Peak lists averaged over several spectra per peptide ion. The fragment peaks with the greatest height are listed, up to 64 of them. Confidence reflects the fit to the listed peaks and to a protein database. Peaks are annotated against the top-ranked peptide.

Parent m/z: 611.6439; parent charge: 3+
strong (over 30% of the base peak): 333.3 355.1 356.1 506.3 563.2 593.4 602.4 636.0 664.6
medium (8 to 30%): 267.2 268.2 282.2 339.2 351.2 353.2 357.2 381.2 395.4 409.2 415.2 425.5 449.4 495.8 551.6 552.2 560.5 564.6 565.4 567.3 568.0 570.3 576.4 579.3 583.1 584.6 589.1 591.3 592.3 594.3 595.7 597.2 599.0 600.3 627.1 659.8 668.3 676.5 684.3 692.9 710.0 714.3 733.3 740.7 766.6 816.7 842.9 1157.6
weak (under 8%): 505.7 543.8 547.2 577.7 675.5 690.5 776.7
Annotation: 449.4 -> y3 +NC(+57.02)R | 506.3 -> y4 +G | 563.2 -> y5 +G | 676.5 -> y6 +L | 495.8 -> y9 2+ +QDA | 552.2 -> y10 2+ +L | 659.8 -> y12 2+ +TL | 710.0 -> y13 2+ +T | 766.6 -> y14 2+ +L | 415.2 -> b4 | 1157.6 -> b11 | 579.3 -> b11 2+ | 636.0 -> b12 2+ +L | 664.6 -> b13 2+ +G | 692.9 -> b14 2+ +G | 627.1 -> b12-H2O 2+
Proposed peptides:
- DSVLTTLLQDALGGNC(+57.02)R [99%]
Mods: carbamidomethylation on C16 | Elemental formula: C75H129N23O28S | Intensity explained: 32% | From protein: Kinesin-like protein 8 (klp8, Q9UTL2) | Residues: 312-328 | Protein's organism: Schizosaccharomyces pombe | Stretches of unproven order: D1-V3, T6-L7, Q9-A11, N15-R17

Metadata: Sample organism: Schizosaccharomyces pombe. Method used for fragmentation: CID. Expect fragment mass errors of up to 0.5 m/z.